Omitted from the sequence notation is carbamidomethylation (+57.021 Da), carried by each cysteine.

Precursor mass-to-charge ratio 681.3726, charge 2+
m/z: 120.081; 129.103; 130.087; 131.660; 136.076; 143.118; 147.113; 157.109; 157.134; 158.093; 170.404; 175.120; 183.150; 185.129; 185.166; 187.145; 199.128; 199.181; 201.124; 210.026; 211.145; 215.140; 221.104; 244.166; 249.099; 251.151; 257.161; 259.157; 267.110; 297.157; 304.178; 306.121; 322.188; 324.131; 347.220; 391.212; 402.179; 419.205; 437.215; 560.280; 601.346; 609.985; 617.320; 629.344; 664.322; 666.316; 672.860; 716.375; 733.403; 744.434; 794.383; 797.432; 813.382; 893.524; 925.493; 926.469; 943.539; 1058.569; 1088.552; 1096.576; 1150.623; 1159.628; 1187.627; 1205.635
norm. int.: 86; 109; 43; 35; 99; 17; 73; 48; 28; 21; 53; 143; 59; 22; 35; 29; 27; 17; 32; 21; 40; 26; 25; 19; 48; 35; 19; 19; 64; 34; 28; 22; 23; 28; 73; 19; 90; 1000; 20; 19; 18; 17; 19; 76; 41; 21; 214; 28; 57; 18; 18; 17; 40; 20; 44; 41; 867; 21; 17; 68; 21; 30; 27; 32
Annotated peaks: 120.081 is F immonium, 136.076 is Y immonium, 157.109 is y1-H2O+, 158.093 is y1-NH3+, 175.120 is y1+, 183.150 is int(PI-CO), 211.145 is int(PI), 257.161 is y2-NH3+, 297.157 is int(PAQ), 304.178 is b2+, 391.212 is a3+, 402.179 is b3-NH3+, 419.205 is b3+, 601.346 is a5+, 629.344 is b5+, 672.860 is prec-NH3++, 716.375 is y6-NH3+, 733.403 is y6+, 797.432 is b7+, 925.493 is b8+, 943.539 is y8+, 1058.569 is y9+, 1088.552 is b9+, 1159.628 is a10+, 1187.627 is b10+, 1205.635 is y10+
Rank 1: RFDPIPAQYVR - 99%
PTMs: none; Elemental formula: C63H96N18O16; Calculated monoisotopic mass: 1360.7252 Da; Error: +4.0 ppm; Explained intensity: 71%; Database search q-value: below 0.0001; Protein: Neuropilin-2 (NRP2, O60462); Residues: 562-572; Protein's organism: Homo sapiens; Neutral mass: 1360.731 Da

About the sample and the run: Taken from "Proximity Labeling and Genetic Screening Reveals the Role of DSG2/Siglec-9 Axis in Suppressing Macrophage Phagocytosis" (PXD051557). The sample originates from Homo sapiens. The sample: strain: A375 melanoma cell line; material: cells; extract: streptavidin enrichment of biotinylated proteins. Digestion enzyme: trypsin. These are HCD spectra acquired on Q Exactive.